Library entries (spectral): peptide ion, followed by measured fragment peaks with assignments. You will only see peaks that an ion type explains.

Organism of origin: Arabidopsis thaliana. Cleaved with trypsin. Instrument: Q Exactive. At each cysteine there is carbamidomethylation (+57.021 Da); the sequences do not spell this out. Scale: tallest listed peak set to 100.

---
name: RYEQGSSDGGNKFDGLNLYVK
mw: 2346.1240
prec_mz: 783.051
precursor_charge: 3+
m_z: [1068.57, 923.38, 1151.47, 913.41, 777.37, 921.51, 1037.43, 969.95, 904.90, 771.34, 712.87, 961.44, 806.48, 1051.49, 980.41, 847.39, 1042.98, 799.84, 856.39, 704.81, 1123.48, 1279.57, 721.32, 577.27, 409.25, 449.21, 808.35, 1134.46, 631.28]
rel_int: [100, 96, 95, 87, 79, 56, 55, 48, 42, 40, 31, 29, 28, 28, 25, 24, 22, 21, 20, 20, 19, 19, 18, 18, 15, 14, 14, 14, 14]
label: ["y9", "b8", "b11", "b17^2+", "prec-17^3+", "y8", "b10", "b18^2+", "b17-17^2+", "b14^2+", "y13^2+", "b18-17^2+", "y7", "b19^2+", "b9", "b16-18^2+", "b19-17^2+", "b15^2+", "b16^2+", "b13-18^2+", "a11", "b12", "b6", "b4", "y3", "b3", "b7", "b11-17", "b12-18^2+"]
Confidence: 0.99